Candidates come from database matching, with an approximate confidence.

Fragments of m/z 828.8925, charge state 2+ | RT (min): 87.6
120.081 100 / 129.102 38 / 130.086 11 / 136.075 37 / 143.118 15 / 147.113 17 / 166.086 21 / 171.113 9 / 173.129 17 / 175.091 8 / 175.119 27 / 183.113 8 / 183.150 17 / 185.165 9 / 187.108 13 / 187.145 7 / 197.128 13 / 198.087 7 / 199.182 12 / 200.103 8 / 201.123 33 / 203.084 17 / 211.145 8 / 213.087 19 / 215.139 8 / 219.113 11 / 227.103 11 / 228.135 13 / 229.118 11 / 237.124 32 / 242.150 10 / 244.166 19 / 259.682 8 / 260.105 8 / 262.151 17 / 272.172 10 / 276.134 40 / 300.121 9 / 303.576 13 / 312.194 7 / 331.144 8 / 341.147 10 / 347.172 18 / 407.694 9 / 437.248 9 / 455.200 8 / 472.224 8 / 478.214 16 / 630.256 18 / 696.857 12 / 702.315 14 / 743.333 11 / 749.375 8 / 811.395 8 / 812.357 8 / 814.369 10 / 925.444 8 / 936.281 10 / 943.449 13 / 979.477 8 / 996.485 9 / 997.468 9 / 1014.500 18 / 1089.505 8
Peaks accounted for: 166.086 (y_1 +F); 237.124 (y_2 +A); 201.123 (b_2 +LS); 702.315 (b_7); 943.449 (b_9 +QL); 1014.500 (b_10 +A); 219.113 (y_2-H2O); 478.214 (y_4-H2O); 183.113 (b_2-H2O); 812.357 (b_8-H2O); 925.444 (b_9-H2O); 996.485 (b_10-H2O); 997.468 (b_10-NH3); 173.129 (a_2); 300.121 (internal-SPD); 331.144 (internal-MAQ); 347.172 (internal-AFQ); 630.256 (internal-PDSMAQ); 120.081 (Imm-F)
Candidate: LSPDSMAQLAFQMAF
Confidence: 90%
Molecular formula: C74H113N17O22S2; Mass error: +1.0 ppm; Explained intensity: 39%; Bonds covered: 6 of 14; Neutral mass: 1655.770 Da

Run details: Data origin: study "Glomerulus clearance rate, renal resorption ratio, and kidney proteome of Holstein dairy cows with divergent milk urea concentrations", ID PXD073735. The sample was obtained from Bos taurus. The sample: strain: German Holstein; material: kidney cortex and medulla; medium: total mixed ration, 15% crude protein. Peptides were generated by digestion with trypsin. Which instrument? Q Exactive HF.